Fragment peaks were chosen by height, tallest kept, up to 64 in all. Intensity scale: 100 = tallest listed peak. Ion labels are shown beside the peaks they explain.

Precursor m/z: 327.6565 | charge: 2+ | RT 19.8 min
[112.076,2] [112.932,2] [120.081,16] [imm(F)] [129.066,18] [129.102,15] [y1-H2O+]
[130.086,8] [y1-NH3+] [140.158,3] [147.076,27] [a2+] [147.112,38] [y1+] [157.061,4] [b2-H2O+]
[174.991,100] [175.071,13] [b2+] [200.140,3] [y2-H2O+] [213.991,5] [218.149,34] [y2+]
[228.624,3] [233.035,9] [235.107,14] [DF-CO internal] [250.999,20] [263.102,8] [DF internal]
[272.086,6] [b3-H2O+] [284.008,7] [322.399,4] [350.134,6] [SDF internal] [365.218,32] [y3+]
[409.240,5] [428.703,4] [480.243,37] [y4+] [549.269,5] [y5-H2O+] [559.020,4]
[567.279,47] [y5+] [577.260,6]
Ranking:
#1 SSDFAK, 99%
Mods: none
Chemical formula: C28H43N7O11
Monoisotopic mass: 653.3021 Da
Mass error: -5.5 ppm
Explained intensity: 62%
Cleavages seen: 5 of 5
Precursor neutral mass: 653.298 Da
Residues whose order the peaks leave open: none

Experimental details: Source organism: Homo sapiens. Proteolysis was carried out with trypsin. Fragmentation was carried out by HCD.